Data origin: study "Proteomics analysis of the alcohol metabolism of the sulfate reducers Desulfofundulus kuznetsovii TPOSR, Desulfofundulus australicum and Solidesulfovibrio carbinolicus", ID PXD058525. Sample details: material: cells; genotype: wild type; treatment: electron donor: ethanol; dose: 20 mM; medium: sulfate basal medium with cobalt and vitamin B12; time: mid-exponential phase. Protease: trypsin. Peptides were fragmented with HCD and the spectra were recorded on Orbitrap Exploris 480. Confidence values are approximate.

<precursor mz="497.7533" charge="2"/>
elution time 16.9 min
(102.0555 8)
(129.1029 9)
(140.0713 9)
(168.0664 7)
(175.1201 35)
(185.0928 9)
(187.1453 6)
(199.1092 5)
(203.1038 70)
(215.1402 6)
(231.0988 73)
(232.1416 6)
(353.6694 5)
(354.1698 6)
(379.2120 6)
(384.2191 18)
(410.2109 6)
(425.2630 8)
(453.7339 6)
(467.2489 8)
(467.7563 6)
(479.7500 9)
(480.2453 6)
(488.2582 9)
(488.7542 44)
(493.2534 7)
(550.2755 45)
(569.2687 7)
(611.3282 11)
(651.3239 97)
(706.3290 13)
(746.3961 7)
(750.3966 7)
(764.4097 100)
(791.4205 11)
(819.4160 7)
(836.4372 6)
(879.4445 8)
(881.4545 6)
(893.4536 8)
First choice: TELTGNFGR, 99%
Modifications: none
Chemical formula: C42H67N13O15
Calculated mass: 993.4880 Da
Precursor error: +4.1 ppm
Intensity explained: 66%
Bonds covered: 8 of 8
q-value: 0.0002
Protein match: Phosphodiesterase (C3Y92_16880, A0A4P6HPW8)
Location: 385-393
Order not shown by the fragments: none
Fragment ions:
(102.0555 8) imm E
(129.1029 9) unknown
(140.0713 9) unknown
(168.0664 7) unknown
(175.1201 35) y1
(185.0928 9) unknown
(187.1453 6) LT-28 internal
(199.1092 5) unknown
(203.1038 70) a2
(215.1402 6) LT internal
(231.0988 73) b2
(232.1416 6) y2
(353.6694 5) unknown
(354.1698 6) unknown
(379.2120 6) y3
(384.2191 18) unknown
(410.2109 6) unknown
(425.2630 8) unknown
(453.7339 6) unknown
(467.2489 8) unknown
(467.7563 6) unknown
(479.7500 9) unknown
(480.2453 6) unknown
(488.2582 9) unknown
(488.7542 44) unknown
(493.2534 7) y4
(550.2755 45) y5
(569.2687 7) unknown
(611.3282 11) unknown
(651.3239 97) y6
(706.3290 13) unknown
(746.3961 7) y7-18
(750.3966 7) unknown
(764.4097 100) y7
(791.4205 11) unknown
(819.4160 7) unknown
(836.4372 6) unknown
(879.4445 8) unknown
(881.4545 6) unknown
(893.4536 8) y8